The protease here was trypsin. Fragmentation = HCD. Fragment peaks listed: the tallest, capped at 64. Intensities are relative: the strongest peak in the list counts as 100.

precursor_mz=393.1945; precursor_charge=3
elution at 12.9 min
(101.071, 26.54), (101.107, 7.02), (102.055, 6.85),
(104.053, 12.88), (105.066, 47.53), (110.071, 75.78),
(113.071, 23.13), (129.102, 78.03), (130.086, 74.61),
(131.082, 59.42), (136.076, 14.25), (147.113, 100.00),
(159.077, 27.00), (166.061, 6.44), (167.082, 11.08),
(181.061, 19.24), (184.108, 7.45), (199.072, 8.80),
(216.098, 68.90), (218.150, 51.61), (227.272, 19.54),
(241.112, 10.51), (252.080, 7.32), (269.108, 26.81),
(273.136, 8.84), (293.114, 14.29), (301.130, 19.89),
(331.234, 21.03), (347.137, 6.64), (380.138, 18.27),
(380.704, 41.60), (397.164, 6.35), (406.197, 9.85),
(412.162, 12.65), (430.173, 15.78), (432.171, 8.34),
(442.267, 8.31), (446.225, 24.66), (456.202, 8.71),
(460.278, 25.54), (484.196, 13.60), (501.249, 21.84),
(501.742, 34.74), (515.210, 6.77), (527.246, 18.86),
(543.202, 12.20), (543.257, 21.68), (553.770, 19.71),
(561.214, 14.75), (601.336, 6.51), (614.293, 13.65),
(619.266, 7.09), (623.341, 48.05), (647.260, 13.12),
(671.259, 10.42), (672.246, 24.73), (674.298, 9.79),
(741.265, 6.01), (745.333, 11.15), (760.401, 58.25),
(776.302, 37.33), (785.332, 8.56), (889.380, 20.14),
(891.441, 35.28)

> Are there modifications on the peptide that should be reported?
None.

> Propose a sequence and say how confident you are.
- ASQMHYELAK (prob. 0.99)

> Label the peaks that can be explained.
y1 = 147.113; y1-H2O = 129.102; imm H = 110.071; y1-NH3 = 130.086; int SQ = 216.098; a2 = 131.082; y6 = 760.401; y2 = 218.150; y5 = 623.341; y6^2 = 380.704; y7 = 891.441; y8-NH3^2 = 501.742; b2 = 159.077; int MH = 269.108; imm Q = 101.071; y4 = 460.278; y7^2 = 446.225; y8-H2O^2 = 501.249; int HYEL = 543.257; y3 = 331.234; int HY = 301.130; y9^2 = 553.770; int HYE = 430.173; int MHYE = 561.214; int YE = 293.114; imm Y = 136.076; int SQMH = 484.196; imm M = 104.053; int HYE-H2O = 412.162; int MH-CO = 241.112; int YEL = 406.197; int HY-CO = 273.136; int MHY = 432.171; y4-H2O = 442.267; imm K = 101.107; imm E = 102.055; int SQM = 347.137; int QMH = 397.164

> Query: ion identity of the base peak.
The signal at m/z 147.113 corresponds to y1, namely the last residue (K), charge 1+.

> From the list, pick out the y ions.
y1, y2, y3, y4, y5, y6, y7 and y9.

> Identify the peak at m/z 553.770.
Peak at m/z 553.770, assigned y9^2: the last 9 residues (SQMHYELAK), charge 2+.